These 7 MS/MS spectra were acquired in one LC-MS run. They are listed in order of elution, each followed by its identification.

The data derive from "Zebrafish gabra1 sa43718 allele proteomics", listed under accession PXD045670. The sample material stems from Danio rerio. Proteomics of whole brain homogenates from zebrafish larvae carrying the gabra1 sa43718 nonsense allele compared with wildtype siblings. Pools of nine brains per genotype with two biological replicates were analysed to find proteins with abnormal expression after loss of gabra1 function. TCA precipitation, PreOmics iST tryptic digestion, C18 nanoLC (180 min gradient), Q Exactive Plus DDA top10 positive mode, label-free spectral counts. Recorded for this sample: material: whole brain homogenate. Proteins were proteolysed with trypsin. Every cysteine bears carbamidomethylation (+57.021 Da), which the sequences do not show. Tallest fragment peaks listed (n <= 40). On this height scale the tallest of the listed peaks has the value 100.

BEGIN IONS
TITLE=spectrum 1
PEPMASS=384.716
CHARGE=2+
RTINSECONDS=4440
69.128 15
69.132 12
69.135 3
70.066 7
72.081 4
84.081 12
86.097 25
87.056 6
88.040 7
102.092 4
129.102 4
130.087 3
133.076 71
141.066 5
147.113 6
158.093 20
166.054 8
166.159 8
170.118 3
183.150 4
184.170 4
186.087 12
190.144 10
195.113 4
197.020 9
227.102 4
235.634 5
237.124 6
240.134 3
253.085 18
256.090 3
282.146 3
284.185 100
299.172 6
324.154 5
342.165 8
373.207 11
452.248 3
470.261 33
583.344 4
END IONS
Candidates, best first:
- NALPPEK, 95%
Chemical formula: C34H57N9O11 | Matched intensity: 35% | Bonds covered: 4 of 6 | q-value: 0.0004 | Protein: Heterogeneous nuclear ribonucleoprotein U (hnrnpub, Q5RHQ7)
Peak labels: 147.113 y1, 373.207 y3, 470.261 y4, 235.634 y4++, 583.344 y5, 186.087 b2, 299.172 b3, 129.102 y1-H2O, 130.087 y1-NH3, 452.248 y4-H2O, 282.146 b3-NH3, 87.056 a1, 158.093 a2, 324.154 PPE internal, 70.066 Imm-P, 84.081 Imm-K-NH3, 86.097 Imm-L/I

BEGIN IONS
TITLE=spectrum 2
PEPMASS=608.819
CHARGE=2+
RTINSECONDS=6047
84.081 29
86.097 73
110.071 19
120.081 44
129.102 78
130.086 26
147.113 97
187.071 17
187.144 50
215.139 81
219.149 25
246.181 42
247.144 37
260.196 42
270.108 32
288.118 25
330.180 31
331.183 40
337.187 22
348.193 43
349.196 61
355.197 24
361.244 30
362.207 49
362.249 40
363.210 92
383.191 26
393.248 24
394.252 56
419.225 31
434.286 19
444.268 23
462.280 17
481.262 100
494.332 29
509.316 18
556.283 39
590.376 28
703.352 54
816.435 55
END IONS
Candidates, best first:
- EGTILFHSNAK, 99%
Chemical formula: C54H85N15O17 | Matched intensity: 39% | Bonds covered: 7 of 10 | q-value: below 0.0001 | Protein: Lupus La protein isoform X1 (ssb, A0AC58JQB7)
Peak labels: 147.113 y1, 419.225 y4, 556.283 y5, 703.352 y6, 816.435 y7, 187.071 b2, 288.118 b3, 129.102 y1-H2O, 130.086 y1-NH3, 270.108 b3-H2O, 383.191 b4-H2O, 84.081 Imm-K-NH3, 86.097 Imm-L/I, 110.071 Imm-H, 120.081 Imm-F

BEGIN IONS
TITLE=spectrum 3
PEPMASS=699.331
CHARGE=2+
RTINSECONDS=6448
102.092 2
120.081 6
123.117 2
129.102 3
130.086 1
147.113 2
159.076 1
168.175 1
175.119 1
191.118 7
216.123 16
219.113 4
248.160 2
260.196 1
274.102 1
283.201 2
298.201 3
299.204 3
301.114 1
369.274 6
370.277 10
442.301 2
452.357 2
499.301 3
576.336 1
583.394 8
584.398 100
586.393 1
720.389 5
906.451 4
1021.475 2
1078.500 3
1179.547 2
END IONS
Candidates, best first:
- AFTGDGEGSSGALTK, 99%
Chemical formula: C58H92N16O24 | Matched intensity: 20% | Bonds covered: 8 of 14 | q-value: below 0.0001 | Protein: Thyroid hormone receptor-associated protein 3b isoform X1 (thrap3b, A0AB32TCL0)
Peak labels: 147.113 y1, 248.160 y2, 576.336 y6, 720.389 y8, 906.451 y10, 1021.475 y11, 1078.500 y12, 1179.547 y13, 219.113 b2, 129.102 y1-H2O, 130.086 y1-NH3, 191.118 a2, 120.081 Imm-F

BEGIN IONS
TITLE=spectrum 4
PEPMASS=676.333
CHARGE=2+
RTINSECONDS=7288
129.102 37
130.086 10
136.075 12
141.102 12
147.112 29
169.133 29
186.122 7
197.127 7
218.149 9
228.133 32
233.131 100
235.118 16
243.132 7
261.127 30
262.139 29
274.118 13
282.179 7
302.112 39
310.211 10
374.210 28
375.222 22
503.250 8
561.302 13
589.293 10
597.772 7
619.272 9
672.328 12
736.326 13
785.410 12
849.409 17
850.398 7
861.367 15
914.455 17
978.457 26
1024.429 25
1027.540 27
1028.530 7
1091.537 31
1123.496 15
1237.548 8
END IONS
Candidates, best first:
- M[+15.9949]ILEIM[+15.9949]NQEAK, 99%
Chemical formula: C56H98N14O20S2 | Matched intensity: 58% | Bonds covered: 7 of 10 | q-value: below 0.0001 | Protein: Insulin-like growth factor 2 mRNA-binding protein 1 (igf2bp1, Q08CK7)
Peak labels: 147.112 y1, 218.149 y2, 589.293 y5, 736.326 y6, 849.409 y7, 978.457 y8, 1091.537 y9, 261.127 b2, 374.210 b3, 503.250 b4, 129.102 y1-H2O, 130.086 y1-NH3, 672.328 y6-CH4SO, 785.410 y7-CH4SO, 914.455 y8-CH4SO, 1027.540 y9-CH4SO, 197.127 b2-CH4SO, 310.211 b3-CH4SO, 233.131 a2, 243.132 LE internal

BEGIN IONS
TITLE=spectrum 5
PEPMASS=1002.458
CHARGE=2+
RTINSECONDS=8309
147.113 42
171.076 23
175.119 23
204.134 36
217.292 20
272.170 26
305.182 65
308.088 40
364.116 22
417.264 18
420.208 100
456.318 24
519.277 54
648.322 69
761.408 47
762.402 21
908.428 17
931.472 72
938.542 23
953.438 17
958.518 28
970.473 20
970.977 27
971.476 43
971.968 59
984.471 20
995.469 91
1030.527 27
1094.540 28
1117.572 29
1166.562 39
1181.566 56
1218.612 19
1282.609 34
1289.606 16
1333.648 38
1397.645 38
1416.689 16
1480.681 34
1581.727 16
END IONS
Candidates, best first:
- LGTSTM[+15.9949]DTSVSM[+15.9949]IEVDTGK, 99%
Chemical formula: C80H138N20O35S2 | Matched intensity: 63% | Bonds covered: 13 of 18 | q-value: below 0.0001
Peak labels: 147.113 y1, 204.134 y2, 305.182 y3, 420.208 y4, 519.277 y5, 648.322 y6, 761.408 y7, 908.428 y8, 995.469 y9, 1094.540 y10, 1181.566 y11, 1282.609 y12, 1397.645 y13, 931.472 y9-CH4SO, 1117.572 y11-CH4SO, 1218.612 y12-CH4SO, 1333.648 y13-CH4SO, 1480.681 y14-CH4SO, 1581.727 y15-CH4SO, 364.116 TM[+15.9949]D internal

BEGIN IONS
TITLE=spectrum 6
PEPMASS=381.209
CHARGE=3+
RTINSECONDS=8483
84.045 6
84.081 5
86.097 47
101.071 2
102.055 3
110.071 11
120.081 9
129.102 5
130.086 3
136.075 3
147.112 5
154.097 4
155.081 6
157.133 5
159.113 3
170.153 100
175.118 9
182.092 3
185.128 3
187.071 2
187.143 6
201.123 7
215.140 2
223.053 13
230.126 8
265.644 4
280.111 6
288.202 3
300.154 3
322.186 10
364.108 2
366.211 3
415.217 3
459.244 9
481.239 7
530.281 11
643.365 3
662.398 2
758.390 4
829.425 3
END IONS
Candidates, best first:
- QALADLAHFR, 99%
Chemical formula: C51H80N16O14 | Matched intensity: 48% | Bonds covered: 7 of 9 | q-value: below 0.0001 | Protein: Serine protease 16 (prss59, F1Q7G9)
Peak labels: 175.118 y1, 322.186 y2, 459.244 y3, 230.126 y3++, 530.281 y4, 265.644 y4++, 643.365 y5, 758.390 y6, 829.425 y7, 415.217 y7++, 182.092 b2-H2O, 366.211 b4-H2O, 481.239 b5-H2O, 101.071 a1, 157.133 AL-CO internal, 185.128 AL internal, 187.071 AD internal, 300.154 LAD internal, 84.045 Imm-Q-NH3, 86.097 Imm-L/I, 110.071 Imm-H, 120.081 Imm-F

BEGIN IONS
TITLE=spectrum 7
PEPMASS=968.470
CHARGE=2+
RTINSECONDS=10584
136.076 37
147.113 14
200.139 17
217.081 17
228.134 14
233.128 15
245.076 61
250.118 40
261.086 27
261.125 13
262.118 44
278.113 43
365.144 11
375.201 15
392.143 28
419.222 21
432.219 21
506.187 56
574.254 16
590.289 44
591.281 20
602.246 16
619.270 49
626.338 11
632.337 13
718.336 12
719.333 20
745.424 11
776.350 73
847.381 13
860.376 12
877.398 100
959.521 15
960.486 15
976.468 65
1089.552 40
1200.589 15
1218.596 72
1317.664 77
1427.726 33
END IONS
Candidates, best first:
- DEFNIVELVTGEGNSNAK, 99%
Chemical formula: C82H130N22O32 | Matched intensity: 71% | Bonds covered: 13 of 17 | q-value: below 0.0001 | Protein: Nucleoplasmin (npm2b, B2CQD3)
Peak labels: 147.113 y1, 419.222 y4, 590.289 y6, 719.333 y7, 776.350 y8, 877.398 y9, 976.468 y10, 1089.552 y11, 1218.596 y12, 1317.664 y13, 245.076 b2, 392.143 b3, 506.187 b4, 619.270 b5, 718.336 b6, 847.381 b7, 200.139 y2-H2O, 860.376 y9-NH3, 602.246 b5-NH3, 217.081 a2, 228.134 NI internal, 262.118 FN internal, 375.201 FNI internal